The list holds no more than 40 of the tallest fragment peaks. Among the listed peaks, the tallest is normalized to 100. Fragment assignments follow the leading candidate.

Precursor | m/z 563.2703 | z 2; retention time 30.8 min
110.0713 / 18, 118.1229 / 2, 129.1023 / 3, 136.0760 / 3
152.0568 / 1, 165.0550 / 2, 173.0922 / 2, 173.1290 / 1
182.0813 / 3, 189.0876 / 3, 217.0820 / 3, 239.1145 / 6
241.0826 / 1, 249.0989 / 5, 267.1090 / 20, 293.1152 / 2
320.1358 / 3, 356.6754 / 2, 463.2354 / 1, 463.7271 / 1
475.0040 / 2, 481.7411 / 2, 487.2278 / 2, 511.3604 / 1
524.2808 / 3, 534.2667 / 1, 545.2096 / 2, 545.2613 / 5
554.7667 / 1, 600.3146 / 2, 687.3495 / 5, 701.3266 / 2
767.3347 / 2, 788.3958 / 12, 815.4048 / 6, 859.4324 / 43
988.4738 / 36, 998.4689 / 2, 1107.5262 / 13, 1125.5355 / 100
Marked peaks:
y1 +Y 182.0813
y4 +VRS 524.2808
y5 +Y 687.3495
y6 +T 788.3958
y7 +A 859.4324
y8 +E 988.4738
b2 +HE 267.1090
b6 701.3266
b2-H2O 249.0989
b3-H2O 320.1358
b8-H2O²⁺ 463.7271
a2 239.1145
precursor 1125.5355
internal AT 173.0922
imm(H) 110.0713
imm(Y) 136.0760
Call: HEATYVRSY (near certain)
Mods: none | Elemental formula: C50H72N14O16 | Theoretical neutral mass: 1124.5251 Da | Precursor error: +0.9 ppm | Share of listed intensity explained: 80% | Bonds covered: 7 of 8 | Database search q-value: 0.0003 | From protein: Pleckstrin homology domain-containing family B member 1 (PLEKHB1, Q9UF11) | Species: Homo sapiens | Order not fixed by the main ion series: R7-S8

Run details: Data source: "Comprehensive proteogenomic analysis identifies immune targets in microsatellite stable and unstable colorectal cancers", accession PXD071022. Sample species: Homo sapiens. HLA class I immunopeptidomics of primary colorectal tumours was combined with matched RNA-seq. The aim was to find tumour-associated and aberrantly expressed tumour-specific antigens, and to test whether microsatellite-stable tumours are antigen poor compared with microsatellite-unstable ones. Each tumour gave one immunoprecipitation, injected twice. Experimental condition: material: primary tumor tissue (large intestine); clinical group: colorectal adenocarcinoma; extract: HLA class I peptides (W6/32 immunoprecipitation). Prep note: protease digestion skipped. Instrument used: Orbitrap Ascend.